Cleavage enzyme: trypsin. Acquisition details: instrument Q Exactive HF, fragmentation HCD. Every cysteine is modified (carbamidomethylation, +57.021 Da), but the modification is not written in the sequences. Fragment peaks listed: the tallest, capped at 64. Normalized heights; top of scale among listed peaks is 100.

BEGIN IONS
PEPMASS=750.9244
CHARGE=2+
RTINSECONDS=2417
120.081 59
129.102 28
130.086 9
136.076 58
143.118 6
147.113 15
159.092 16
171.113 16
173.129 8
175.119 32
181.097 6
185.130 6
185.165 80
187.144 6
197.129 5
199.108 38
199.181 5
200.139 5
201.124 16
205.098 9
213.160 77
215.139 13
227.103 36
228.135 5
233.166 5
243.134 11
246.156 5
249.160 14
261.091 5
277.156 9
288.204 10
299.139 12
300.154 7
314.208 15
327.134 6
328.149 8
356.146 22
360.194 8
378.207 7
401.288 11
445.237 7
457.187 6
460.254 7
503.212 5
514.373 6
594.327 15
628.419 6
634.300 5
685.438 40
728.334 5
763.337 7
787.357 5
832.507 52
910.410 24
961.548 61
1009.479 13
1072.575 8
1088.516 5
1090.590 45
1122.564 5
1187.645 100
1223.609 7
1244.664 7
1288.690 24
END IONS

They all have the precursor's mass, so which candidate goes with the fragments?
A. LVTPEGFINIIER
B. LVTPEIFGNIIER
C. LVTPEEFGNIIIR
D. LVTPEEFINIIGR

C - LVTPEEFGNIIIR. Matched b and y ions by option: 8 for A, 8 for B, 14 for C and 10 for D.

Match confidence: near certain
Ion assignments: imm F 120.081, internal-TP-CO 171.113, internal-VT-CO 173.129, y1 175.119, internal-TP-H2O 181.097, a2 185.165, internal-TP 199.108, internal-NI-CO 200.139, internal-VT 201.124, internal-FG 205.098, b2 213.160, internal-PE 227.103, internal-NI 228.135, y2 288.204, b3 314.208, internal-TPE 328.149, internal-PEE 356.146, y3 401.288, internal-PEEF 503.212, y4 514.373, y10++ 594.327, y5 628.419, y6 685.438, y7 832.507, y8 961.548, y9-H2O 1072.575, y9 1090.590, y10 1187.645, y11 1288.690